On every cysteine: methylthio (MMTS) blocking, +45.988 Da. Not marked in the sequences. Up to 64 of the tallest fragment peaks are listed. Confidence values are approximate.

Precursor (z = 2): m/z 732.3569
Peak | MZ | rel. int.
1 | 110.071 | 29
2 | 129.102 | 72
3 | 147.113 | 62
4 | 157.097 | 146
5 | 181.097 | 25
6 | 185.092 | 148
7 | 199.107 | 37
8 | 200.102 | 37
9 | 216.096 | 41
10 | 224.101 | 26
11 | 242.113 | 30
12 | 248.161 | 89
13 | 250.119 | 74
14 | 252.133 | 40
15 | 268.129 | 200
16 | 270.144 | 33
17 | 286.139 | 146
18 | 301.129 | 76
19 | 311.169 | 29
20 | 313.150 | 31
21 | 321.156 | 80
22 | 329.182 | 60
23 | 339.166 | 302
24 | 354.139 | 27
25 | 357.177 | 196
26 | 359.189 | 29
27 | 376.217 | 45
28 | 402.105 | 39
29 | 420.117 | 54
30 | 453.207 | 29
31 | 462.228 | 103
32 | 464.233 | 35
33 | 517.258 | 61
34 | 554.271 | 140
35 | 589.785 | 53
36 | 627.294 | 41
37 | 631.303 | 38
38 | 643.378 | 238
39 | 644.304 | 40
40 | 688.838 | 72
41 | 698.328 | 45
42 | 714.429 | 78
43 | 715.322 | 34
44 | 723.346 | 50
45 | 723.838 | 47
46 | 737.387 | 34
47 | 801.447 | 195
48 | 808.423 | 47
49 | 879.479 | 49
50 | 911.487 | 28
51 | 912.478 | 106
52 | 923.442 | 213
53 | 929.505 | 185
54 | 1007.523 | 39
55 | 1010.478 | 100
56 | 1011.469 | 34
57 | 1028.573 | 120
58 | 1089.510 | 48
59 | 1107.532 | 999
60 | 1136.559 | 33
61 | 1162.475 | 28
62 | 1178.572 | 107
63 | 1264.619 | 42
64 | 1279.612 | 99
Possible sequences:
1. SPTAPSPQAYSETK | confident
Theoretical neutral mass: 1462.6940 Da
Precursor error: +3.6 ppm
Share of listed intensity explained: 67%
Protein match: Cingulin-like 1 (Cgnl1, A0ABK0LKA5)
Ions assigned: 147.11 -> y1 | 248.16 -> y2 | 464.23 -> y4 | 627.29 -> y5 | 698.33 -> y6 | 923.44 -> y8 | 462.23 -> y8++ | 1010.48 -> y9 | 1107.53 -> y10 | 554.27 -> y10++ | 1178.57 -> y11 | 589.79 -> y11++ | 1279.61 -> y12 | 688.84 -> y13++ | 185.09 -> b2 | 286.14 -> b3 | 357.18 -> b4 | 129.10 -> y1-H2O | 359.19 -> y3-H2O | 1089.51 -> y10-H2O | 631.30 -> y12-H2O++ | 268.13 -> b3-H2O | 339.17 -> b4-H2O | 157.10 -> a2 | 329.18 -> a4 | 723.35 -> p-H2O++ | 723.84 -> p-NH3++ | 181.10 -> internal PT-H2O | 199.11 -> internal PT | 200.10 -> internal QA | 252.13 -> internal PTA-H2O | 270.14 -> internal PTA | 313.15 -> internal SPQ | 644.30 -> internal PSPQAY

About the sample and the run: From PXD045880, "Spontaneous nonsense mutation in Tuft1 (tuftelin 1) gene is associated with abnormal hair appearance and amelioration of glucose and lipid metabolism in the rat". The sample material stems from Rattus norvegicus. Experimental condition: strain: BXH6 recombinant inbred; material: liver; genotype: Tuft1 nonsense mutant. Digestion of the proteins employed trypsin. The instrument was Orbitrap Exploris 480, and the fragmentation method was HCD.